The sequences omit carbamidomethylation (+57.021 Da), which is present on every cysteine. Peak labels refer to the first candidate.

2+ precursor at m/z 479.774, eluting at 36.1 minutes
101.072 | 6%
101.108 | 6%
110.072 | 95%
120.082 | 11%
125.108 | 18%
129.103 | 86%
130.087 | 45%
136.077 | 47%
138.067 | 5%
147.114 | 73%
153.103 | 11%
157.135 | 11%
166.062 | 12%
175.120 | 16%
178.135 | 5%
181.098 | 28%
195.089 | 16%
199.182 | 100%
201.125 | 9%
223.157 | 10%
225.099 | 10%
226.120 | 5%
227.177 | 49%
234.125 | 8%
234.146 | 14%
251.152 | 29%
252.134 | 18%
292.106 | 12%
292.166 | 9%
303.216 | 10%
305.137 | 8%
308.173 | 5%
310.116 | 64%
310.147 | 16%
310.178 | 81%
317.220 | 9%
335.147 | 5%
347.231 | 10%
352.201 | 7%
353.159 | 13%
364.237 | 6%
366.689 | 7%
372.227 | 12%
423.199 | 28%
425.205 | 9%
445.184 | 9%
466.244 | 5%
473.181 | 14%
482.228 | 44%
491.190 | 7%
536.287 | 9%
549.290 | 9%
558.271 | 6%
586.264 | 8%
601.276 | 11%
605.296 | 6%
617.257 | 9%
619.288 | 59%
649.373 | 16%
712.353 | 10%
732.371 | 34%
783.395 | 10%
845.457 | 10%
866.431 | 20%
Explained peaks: 199.182 is a2+ | 110.072 is Imm-H | 129.103 is y1-H2O+ | 310.178 is y2+ | 147.114 is y1+ | 310.116 is internal HGD | 619.288 is y5+ | 227.177 is b2+ | 136.077 is Imm-Y | 130.087 is y1-NH3+ | 482.228 is y4+ | 732.371 is y6+ | 251.152 is internal IH | 423.199 is internal IHGD | 310.147 is y5++ | 195.089 is internal HG | 649.373 is b6+ | 473.181 is internal HGDY | 601.276 is y5-H2O+ | 845.457 is y7+ | 223.157 is internal IH-CO | 425.205 is y3+ | 292.166 is y2-H2O+ | 366.689 is y6++ | 101.108 is Imm-K | 364.237 is internal LIH | 308.173 is internal IHG
Peptide: LLIHGDYK
Assignment confidence: 0.99
Share of listed intensity explained: 72% | Backbone bonds with an ion: 7 of 7 | Source protein: Importin subunit alpha (CAALFM_C500150CA, A0A1D8PMU8) | Precursor neutral mass: 957.533 Da | Stretches of unproven order: none

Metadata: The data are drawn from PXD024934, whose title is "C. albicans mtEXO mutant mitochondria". The sample was obtained from Candida albicans. The sample: material: isolated mitochondria; extract: FASP trypsin digest. Digested with trypsin. Spectra were acquired by HCD fragmentation; the instrument was LTQ Orbitrap Elite.